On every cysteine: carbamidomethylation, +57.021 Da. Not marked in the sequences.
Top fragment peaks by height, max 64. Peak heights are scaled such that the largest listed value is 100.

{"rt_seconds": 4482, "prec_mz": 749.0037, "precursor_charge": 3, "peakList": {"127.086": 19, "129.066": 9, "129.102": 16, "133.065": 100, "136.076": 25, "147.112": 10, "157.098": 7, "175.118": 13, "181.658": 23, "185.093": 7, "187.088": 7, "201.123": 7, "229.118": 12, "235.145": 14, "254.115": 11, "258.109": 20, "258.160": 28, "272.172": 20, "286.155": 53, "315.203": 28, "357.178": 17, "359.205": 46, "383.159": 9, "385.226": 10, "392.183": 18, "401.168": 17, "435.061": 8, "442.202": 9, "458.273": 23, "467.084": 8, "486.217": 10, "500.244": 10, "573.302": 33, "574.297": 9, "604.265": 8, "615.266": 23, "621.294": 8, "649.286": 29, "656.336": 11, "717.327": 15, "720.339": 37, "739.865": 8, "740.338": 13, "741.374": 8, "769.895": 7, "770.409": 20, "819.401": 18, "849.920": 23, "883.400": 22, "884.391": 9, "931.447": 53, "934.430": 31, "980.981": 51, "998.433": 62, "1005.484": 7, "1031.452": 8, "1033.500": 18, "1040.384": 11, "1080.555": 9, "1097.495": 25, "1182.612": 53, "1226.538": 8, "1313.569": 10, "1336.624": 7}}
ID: AGEVEYVPSSEVDYM(+15.99)DVSPR (confidence 0.99)
Modifications: oxidation on M15 | Theoretical neutral mass: 2243.9892 Da | Precursor error: +0.0 ppm | Share of listed intensity explained: 44% | Cleavages seen: 16 of 19 | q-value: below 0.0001 | Precursor neutral mass: 2243.989 Da | Residues whose order the peaks leave open: A1-G2, V7-S9
Fragment annotation: b2+ = 129.07, immonium Y = 136.08, y1+ = 175.12, b3+ = 258.11, y2+ = 272.17, b4+ = 357.18, y3+ = 359.21, internal VEY = 392.18, internal PSSE = 401.17, y7++ = 442.20, y4+ = 458.27, b5+ = 486.22, y5+ = 573.30, internal PSSEVD = 615.27, a6+ = 621.29, b6+ = 649.29, y6-CH4SO+ = 656.34, y6+ = 720.34, y7-CH4SO+ = 819.40, y7+ = 883.40, y8-CH4SO+ = 934.43, y8+ = 998.43, y9-CH4SO+ = 1033.50, y9+ = 1097.50, y10+ = 1226.54, y11+ = 1313.57

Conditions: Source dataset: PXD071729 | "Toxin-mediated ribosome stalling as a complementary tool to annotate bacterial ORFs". The sample under study is from Mycobacterium tuberculosis H37Rv. Digestion was done with trypsin. Source instrument: Orbitrap Eclipse.